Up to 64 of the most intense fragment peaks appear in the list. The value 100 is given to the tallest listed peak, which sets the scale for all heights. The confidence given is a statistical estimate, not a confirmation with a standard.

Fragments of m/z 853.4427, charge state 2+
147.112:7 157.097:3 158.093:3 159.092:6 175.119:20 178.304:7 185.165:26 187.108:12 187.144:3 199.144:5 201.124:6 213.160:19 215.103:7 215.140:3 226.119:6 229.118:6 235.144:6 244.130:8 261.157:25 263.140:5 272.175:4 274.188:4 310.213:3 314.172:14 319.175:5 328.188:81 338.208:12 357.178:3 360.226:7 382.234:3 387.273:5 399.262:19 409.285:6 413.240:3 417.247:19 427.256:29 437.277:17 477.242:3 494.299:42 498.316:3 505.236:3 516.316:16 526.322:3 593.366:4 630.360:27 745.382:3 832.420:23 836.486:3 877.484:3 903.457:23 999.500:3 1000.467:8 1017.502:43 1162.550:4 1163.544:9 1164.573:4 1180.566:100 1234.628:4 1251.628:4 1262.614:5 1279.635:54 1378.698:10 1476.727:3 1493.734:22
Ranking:
1. VIDVVYNASN(deam)NELVR [95%]
Chemical formula: C74H120N20O26
Error: +1.5 ppm
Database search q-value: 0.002
Ions assigned: y(1)-NH3 158.093 | y(1) 175.119 | a(2) 185.165 | internal DV-CO 187.108 | internal VV 199.144 | internal ID-CO 201.124 | b(2) 213.160 | internal DV 215.103 | internal ID 229.118 | internal VY-CO 235.144 | internal VY 263.140 | y(2) 274.188 | internal DVV 314.172 | b(3) 328.188 | internal NEL 357.178 | y(3) 387.273 | a(4) 399.262 | b(4) 427.256 | y(4) 516.316 | b(5) 526.322 | y(5) 630.360 | y(6) 745.382 | y(7) 832.420 | y(8) 903.457 | y(9)-NH3 1000.467 | y(9) 1017.502 | y(10)-H2O 1162.550 | y(10)-NH3 1163.544 | y(10) 1180.566 | y(11)-NH3 1262.614 | y(11) 1279.635 | y(12) 1378.698 | y(13) 1493.734

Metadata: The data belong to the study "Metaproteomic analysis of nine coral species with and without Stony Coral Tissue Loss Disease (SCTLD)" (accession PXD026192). Sample conditions: organism: Pseudodiploria clivosa; material: coral nubbin (tissue with skeleton). Proteins were digested with trypsin. The instrument in this experiment was Orbitrap Fusion Lumos.